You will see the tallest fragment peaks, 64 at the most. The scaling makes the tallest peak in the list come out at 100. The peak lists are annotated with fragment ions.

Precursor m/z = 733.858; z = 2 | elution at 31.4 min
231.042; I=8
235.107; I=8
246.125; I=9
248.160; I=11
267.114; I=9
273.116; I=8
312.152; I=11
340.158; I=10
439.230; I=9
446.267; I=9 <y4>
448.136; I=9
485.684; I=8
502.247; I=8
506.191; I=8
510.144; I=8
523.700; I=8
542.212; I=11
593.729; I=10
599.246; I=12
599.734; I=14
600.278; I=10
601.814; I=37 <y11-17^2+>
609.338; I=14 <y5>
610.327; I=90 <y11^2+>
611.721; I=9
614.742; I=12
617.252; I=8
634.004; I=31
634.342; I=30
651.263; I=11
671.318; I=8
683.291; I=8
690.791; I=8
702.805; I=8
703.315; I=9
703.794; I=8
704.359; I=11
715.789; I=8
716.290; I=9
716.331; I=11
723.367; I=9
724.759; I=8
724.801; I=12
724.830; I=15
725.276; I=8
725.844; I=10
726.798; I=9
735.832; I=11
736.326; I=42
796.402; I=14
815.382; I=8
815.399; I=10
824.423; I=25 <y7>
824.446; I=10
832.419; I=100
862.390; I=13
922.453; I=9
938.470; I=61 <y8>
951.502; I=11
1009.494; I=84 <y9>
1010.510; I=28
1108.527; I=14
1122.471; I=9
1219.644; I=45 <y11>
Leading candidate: SC[Carbamidomethyl]PLANSQYATVR, 0.99
Elemental formula: C61H99N19O21S
Calculated mass: 1465.6984 Da
Explained intensity: 34%

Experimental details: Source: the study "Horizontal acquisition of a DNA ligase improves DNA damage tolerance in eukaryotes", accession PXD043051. Organism(s): Adineta vaga. Experimental condition: material: whole animal soluble protein extract. Proteins were subjected to digestion with trypsin. Instrument of acquisition: timsTOF Pro.